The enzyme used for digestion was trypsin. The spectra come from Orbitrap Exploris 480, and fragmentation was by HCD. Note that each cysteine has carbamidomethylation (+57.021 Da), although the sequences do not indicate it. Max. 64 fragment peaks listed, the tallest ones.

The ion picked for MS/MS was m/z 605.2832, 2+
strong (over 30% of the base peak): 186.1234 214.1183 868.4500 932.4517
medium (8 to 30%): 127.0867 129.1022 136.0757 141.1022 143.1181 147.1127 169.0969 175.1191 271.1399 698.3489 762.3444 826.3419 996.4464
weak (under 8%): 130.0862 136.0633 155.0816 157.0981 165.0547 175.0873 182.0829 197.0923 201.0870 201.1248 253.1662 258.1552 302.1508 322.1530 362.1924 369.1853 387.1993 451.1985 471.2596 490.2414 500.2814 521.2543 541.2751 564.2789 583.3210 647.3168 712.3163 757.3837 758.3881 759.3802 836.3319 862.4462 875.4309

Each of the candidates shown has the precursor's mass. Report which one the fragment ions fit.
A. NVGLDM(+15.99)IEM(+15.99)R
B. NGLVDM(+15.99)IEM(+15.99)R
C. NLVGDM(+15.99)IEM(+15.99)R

A, which is NVGLDM(+15.99)IEM(+15.99)R. Ion types: b and y; matched: 8 for A, 6 for B and 6 for C.

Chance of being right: 0.99
Matched peaks: int. VG-CO 129.1022, int. VG 157.0981, y_1 175.1191, a_2 186.1234, b_2-NH3 197.0923, b_2 214.1183, y_2-CH4SO 258.1552, b_3 271.1399, y_2 322.1530, y_3-CH4SO 387.1993, y_3 451.1985, y_4-CH4SO 500.2814, y_4 564.2789, y_5-CH4SO 647.3168, y_6-CH4SO 762.3444, y_6 826.3419, y_7-CH4SO 875.4309, y_8-CH4SO 932.4517, y_8 996.4464